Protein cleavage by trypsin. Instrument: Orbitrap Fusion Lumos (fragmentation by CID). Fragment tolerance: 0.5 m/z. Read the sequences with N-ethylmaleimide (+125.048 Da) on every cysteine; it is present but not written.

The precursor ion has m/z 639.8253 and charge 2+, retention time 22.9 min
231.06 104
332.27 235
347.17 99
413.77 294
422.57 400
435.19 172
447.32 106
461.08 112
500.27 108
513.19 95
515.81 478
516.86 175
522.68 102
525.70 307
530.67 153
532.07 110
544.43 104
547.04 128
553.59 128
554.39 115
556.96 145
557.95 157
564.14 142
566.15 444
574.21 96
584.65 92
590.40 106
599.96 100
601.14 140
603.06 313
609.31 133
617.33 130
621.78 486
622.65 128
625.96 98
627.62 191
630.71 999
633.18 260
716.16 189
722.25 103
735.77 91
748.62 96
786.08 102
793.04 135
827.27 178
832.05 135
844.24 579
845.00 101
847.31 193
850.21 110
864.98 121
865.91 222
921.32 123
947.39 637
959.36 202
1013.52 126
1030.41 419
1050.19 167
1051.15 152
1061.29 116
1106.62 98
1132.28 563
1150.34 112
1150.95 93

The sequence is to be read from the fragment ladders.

Charge 2+ and m/z 639.8253 put the neutral mass of the precursor at 1277.636 Da.

y ladder, read from the C-terminal end, beginning with water plus a proton (19.018):
y? 332.27: +313.25 = an unread stretch
y? 447.32: +115.05 = D
y? 603.06: +155.74 = R
y? 716.16: +113.10 = L/I
y? 844.24: +128.08 = K/Q
y? 959.36: +115.12 = D
y? 1030.41: +71.05 = A
Gap between the last y ion and the whole peptide (MH+): 248.23 = possibly F + T, or M(+15.99) + T (order not shown)

Beginning at a proton (1.007), read the b ions from the N-terminus:
b? 435.19: +434.18 = an unread stretch
b? 947.39: +512.20 = an unread stretch
b? 1061.29: +113.90 = N
b? 1132.28: +70.99 = A
From the last b ion up to MH+ less water: 128.35 = K/Q

Combined: <248.23>AD(K/Q)LRDNA(K/Q). These steps give only the mass of each gap. Any L could be I.

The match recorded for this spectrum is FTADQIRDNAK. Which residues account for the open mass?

248.23 Da is FT, whose residues add up to 248.116.
Its calculated mass is 1277.636 Da, and the precursor gives 1277.636.

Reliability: 99%
Peak labels:
* 630.71 = parent-H2O²⁺
* 947.39 = b8
* 844.24 = y7
* 1132.28 = b10
* 515.81 = y9²⁺
* 566.15 = y10²⁺
* 1030.41 = y9
* 422.57 = y7²⁺
* 603.06 = y5
* 332.27 = y3
* 959.36 = y8
* 716.16 = y6
* 435.19 = b4
* 1061.29 = b9
* 447.32 = y4
* 231.06 = b2-H2O